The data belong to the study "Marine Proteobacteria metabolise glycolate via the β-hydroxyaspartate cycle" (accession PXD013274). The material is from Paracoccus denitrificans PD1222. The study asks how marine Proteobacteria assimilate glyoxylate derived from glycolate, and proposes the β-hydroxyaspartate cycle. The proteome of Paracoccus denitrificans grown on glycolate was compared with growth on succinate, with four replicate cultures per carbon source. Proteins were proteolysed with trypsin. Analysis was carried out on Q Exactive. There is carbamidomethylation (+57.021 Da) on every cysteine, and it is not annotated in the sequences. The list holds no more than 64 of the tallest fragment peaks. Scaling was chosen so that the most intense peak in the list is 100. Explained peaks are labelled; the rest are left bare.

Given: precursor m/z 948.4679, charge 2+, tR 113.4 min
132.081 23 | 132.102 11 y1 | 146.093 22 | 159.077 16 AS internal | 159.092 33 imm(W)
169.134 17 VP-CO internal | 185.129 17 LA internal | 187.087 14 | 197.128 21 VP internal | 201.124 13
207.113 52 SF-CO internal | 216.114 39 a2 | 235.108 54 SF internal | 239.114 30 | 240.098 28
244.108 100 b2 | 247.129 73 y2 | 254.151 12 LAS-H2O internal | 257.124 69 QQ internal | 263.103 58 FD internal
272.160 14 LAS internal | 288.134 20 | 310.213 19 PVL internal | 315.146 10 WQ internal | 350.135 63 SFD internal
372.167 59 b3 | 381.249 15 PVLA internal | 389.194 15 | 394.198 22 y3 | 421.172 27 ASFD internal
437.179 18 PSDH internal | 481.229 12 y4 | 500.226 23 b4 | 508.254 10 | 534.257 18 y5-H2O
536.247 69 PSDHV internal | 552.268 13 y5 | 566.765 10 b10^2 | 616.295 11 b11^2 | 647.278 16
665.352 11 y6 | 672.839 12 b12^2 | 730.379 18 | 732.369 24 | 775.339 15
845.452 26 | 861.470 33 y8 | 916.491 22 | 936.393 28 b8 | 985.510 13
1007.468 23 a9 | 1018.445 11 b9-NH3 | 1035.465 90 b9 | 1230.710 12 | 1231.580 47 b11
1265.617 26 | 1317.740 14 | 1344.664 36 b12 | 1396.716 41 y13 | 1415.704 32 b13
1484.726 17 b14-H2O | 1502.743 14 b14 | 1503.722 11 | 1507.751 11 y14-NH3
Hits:
  GWQQPSDHVPVLASFDL, 99%
Elemental formula: C87H126N22O26 | Calculated mass: 1894.9214 Da | Precursor mass error: -0.1 ppm | Explained intensity: 79% | Bond coverage: 12 of 16 | From protein: Exodeoxyribonuclease III Xth (Pden_2372, A1B4L8) | Organism: Paracoccus denitrificans | Observed mass: 1894.921 Da